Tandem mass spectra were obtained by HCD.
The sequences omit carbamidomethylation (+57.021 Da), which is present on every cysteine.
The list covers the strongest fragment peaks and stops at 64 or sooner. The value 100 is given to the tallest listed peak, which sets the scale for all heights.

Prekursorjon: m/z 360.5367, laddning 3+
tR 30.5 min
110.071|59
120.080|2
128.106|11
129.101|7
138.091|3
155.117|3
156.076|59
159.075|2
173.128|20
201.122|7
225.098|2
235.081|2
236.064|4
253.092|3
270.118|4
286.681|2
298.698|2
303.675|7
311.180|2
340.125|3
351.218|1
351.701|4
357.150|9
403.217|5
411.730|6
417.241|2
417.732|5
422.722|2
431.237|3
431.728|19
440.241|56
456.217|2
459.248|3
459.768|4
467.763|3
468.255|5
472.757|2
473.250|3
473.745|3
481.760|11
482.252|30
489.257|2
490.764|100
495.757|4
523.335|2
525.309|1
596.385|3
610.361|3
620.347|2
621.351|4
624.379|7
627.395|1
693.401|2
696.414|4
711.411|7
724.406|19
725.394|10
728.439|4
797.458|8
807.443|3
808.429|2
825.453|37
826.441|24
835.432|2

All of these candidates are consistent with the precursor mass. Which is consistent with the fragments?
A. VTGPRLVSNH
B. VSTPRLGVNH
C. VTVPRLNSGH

A. b and y ions matched: 10 for A, 4 for B and 4 for C.

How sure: confident, 99%
Labelled peaks: 156.076 -> y(1), 270.118 -> y(2), 357.150 -> y(3), 456.217 -> y(4), 725.394 -> y(6), 411.730 -> y(7)++, 440.241 -> y(8)++, 490.764 -> y(9)++, 201.122 -> b(2), 624.379 -> b(6), 253.092 -> y(2)-NH3, 340.125 -> y(3)-NH3, 403.217 -> y(7)-NH3++, 431.237 -> y(8)-H2O++, 431.728 -> y(8)-NH3++, 481.760 -> y(9)-H2O++, 482.252 -> y(9)-NH3++, 173.128 -> a(2), 596.385 -> a(6), 159.075 -> int TG, 311.180 -> int GPR, 110.071 -> immonium H